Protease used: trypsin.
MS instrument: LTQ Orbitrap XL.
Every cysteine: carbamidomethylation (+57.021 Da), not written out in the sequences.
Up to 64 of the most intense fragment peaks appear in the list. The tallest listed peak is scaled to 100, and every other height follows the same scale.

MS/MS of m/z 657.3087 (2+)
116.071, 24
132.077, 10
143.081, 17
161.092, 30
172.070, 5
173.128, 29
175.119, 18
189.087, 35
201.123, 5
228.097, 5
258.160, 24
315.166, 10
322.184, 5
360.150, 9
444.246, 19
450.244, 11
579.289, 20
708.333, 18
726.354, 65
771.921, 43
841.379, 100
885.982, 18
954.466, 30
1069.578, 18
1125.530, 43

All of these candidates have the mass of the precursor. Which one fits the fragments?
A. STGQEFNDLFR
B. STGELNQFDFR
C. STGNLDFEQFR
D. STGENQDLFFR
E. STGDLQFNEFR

Result: C, STGNLDFEQFR. Matched b and y ions: 4 for A, 4 for B, 10 for C, 4 for D and 4 for E.

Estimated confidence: 99%
Ion assignments:
mz,ion
161.09,a2
172.07,GN internal
175.12,y1
189.09,b2
228.10,b3-H2O
322.18,y2
360.15,b4
450.24,y3
579.29,y4
726.35,y5
841.38,y6
954.47,y7
1125.53,y9